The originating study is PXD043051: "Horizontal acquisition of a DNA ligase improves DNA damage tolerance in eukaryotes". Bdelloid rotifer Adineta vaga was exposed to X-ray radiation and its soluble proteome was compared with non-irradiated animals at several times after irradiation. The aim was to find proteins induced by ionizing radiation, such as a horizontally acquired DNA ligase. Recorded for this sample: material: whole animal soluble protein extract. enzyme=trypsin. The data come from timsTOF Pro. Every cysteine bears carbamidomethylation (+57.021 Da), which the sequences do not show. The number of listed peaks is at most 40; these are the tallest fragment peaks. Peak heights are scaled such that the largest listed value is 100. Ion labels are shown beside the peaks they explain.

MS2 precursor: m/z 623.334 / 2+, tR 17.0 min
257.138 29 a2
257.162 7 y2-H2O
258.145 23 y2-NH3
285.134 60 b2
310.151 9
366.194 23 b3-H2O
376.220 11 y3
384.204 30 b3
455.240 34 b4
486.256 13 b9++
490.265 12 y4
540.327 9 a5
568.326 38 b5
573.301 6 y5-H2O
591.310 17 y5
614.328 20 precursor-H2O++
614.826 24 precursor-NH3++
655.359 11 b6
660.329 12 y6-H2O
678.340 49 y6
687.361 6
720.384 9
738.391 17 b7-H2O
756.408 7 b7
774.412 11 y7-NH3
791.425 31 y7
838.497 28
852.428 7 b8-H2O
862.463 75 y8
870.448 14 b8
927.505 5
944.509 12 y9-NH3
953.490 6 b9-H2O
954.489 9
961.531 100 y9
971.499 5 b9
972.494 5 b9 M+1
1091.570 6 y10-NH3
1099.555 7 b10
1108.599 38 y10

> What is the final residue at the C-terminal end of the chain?
Lysine, symbol K.

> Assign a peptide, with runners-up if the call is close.
HFVALSTNTQK
Chance of being right: 99%

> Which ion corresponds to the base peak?
The peak at m/z 961.531 is assigned to y9, which represents the last 9 residues (VALSTNTQK), charge 1+.

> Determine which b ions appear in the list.
b2, b3, b4, b5, b6, b7, b8, b9 and b10.

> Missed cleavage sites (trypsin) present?
No.